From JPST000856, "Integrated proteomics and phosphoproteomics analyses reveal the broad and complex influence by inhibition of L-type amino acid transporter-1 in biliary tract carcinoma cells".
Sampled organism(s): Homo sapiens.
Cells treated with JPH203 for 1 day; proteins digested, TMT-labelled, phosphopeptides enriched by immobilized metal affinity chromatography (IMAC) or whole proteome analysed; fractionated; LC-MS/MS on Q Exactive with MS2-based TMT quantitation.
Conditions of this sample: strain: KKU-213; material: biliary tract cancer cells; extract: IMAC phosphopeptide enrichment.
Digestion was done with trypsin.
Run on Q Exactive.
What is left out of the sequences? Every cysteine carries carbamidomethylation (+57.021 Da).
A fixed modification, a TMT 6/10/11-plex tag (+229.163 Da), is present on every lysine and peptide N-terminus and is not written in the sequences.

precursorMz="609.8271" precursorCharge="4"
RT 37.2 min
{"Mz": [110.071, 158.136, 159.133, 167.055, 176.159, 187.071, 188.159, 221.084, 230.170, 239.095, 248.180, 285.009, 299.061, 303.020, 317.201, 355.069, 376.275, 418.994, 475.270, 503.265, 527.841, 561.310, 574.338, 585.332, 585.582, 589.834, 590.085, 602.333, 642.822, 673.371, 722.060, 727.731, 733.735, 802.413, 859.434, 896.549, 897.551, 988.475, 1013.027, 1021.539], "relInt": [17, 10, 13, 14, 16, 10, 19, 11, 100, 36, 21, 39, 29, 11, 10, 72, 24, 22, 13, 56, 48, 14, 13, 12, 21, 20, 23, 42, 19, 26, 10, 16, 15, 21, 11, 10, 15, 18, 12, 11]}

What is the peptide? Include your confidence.
SGEVAEGEARS(+79.97)PSHKK, probability 0.98

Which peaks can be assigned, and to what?
110.071 [immonium H]; 230.170 [cleaved tag]; 317.201 [b1]; 376.275 [y1]; 475.270 [a3]; 503.265 [b3]; 527.841 [y5(2+)]; 574.338 [a4]; 585.332 [precursor-H3PO4(4+)]; 585.582 [precursor-H3PO4(4+) isotope]; 602.333 [b4]; 642.822 [b11-H3PO4(2+)]; 673.371 [b5]; 802.413 [b6]; 859.434 [b7]; 988.475 [b8]

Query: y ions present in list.
y1 and y5.